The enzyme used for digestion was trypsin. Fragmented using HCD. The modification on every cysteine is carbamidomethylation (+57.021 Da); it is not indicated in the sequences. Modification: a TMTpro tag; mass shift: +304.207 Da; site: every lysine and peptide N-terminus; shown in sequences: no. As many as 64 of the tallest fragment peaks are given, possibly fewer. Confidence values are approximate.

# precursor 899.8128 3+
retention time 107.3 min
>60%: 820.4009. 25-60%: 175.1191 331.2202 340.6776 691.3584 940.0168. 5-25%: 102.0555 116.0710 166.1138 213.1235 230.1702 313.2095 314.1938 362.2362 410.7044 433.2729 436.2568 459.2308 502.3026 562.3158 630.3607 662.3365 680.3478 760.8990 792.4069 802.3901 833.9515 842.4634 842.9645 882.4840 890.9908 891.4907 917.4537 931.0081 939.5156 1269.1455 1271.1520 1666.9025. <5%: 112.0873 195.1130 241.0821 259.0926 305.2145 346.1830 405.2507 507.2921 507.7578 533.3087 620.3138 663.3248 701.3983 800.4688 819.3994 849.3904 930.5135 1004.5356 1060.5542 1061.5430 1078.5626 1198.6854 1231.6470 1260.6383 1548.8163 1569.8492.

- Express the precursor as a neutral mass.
  M = (m/z − 1.00728) × 3 = 2696.417 Da.

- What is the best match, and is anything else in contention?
  GAEEEPPPPLQAVLVADSFDRR [99%]

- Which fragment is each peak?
  175.1191 -> y1, 331.2202 -> y2, 166.1138 -> y2(2+), 680.3478 -> y5, 340.6776 -> y5(2+), 1078.5626 -> y9, 842.4634 -> y15(2+), 890.9908 -> y16(2+), 939.5156 -> y17(2+), 362.2362 -> b1, 433.2729 -> b2, 562.3158 -> b3, 691.3584 -> b4, 820.4009 -> b5, 917.4537 -> b6, 313.2095 -> y2-18, 314.1938 -> y2-17, 662.3365 -> y5-18, 663.3248 -> y5-17, 849.3904 -> y7-17, 1060.5542 -> y9-18, 1061.5430 -> y9-17, 1231.6470 -> y11-17, 1569.8492 -> y14-17, 1666.9025 -> y15-17, 833.9515 -> y15-17(2+), 882.4840 -> y16-17(2+), 930.5135 -> y17-18(2+), 931.0081 -> y17-17(2+), 802.3901 -> b5-18, 792.4069 -> a5, 195.1130 -> internal-PP, 241.0821 -> internal-EE-18, 259.0926 -> internal-EE, 405.2507 -> internal-PPPL, 436.2568 -> internal-PPLQ, 502.3026 -> internal-PPPPL, 507.2921 -> internal-PPLQA, 533.3087 -> internal-PPPLQ, 630.3607 -> internal-PPPPLQ, 102.0555 -> imm E, 112.0873 -> imm R-17, 305.2145 -> intact tag, 842.9645 -> y15(2+) isotope, 891.4907 -> y16(2+) isotope, 940.0168 -> y17(2+) isotope

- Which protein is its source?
  Translation initiation factor eIF2B subunit epsilon (EIF2B5, Q13144, Homo sapiens), residues 34 to 55.

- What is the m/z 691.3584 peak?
  m/z 691.3584 is labelled b4, which refers to the first 4 residues (GAEE), charge 1+.